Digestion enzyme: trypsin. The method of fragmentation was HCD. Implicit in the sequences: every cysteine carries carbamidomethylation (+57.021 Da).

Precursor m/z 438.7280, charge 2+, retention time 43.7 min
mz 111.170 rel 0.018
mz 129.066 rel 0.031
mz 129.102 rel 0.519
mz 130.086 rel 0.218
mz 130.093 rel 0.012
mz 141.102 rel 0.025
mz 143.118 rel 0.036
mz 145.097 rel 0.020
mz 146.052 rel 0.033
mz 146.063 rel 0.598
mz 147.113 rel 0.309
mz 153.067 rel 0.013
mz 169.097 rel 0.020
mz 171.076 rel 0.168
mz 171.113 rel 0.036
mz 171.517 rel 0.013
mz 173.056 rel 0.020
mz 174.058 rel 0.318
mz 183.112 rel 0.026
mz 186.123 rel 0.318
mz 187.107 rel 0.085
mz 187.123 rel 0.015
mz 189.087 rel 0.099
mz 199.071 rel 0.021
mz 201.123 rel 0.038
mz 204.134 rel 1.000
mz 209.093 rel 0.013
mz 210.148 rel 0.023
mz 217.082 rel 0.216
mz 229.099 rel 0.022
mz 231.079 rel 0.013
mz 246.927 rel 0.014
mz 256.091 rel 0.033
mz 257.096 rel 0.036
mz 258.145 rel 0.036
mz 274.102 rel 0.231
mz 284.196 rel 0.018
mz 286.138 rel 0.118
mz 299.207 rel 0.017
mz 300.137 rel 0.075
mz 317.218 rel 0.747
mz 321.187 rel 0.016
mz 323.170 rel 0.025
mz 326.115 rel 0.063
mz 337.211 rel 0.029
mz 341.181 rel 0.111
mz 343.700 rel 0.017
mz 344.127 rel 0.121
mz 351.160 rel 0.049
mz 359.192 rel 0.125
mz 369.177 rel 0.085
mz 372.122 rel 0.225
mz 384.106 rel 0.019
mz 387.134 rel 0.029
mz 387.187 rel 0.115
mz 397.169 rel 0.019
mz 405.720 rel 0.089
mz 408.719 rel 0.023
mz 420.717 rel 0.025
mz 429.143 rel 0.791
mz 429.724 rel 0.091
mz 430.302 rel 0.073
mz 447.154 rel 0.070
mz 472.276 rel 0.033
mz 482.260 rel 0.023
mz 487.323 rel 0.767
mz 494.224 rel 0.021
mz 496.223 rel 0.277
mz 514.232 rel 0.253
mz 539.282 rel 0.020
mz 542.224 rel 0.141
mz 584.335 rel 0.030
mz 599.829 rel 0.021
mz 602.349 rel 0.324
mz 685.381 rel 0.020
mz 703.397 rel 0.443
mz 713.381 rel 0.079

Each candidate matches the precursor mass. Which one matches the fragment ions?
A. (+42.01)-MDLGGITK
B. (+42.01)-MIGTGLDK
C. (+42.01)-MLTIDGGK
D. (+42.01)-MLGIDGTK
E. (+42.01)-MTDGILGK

Selected: E, (+42.01)-MTDGILGK.

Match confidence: very strong, 99%
Matched peaks: 129.102 = y1-H2O, 130.086 = y1-NH3, 143.118 = GI-CO internal, 146.063 = a1, 147.113 = y1, 171.113 = GI internal, 173.056 = DG internal, 174.058 = b1, 186.123 = y2-H2O, 187.107 = y2-NH3, 189.087 = TD-CO internal, 199.071 = TD-H2O internal, 204.134 = y2, 217.082 = TD internal, 256.091 = TDG-H2O internal, 257.096 = b2-H2O, 274.102 = TDG internal, 284.196 = GIL internal, 286.138 = DGI internal, 299.207 = y3-H2O, 317.218 = y3, 372.122 = b3-H2O, 387.187 = TDGI internal, 429.143 = b4-H2O, 429.724 = precursor-H2O++, 430.302 = y4, 447.154 = b4, 487.323 = y5, 542.224 = b5-H2O, 584.335 = y6-H2O, 602.349 = y6, 685.381 = y7-H2O, 703.397 = y7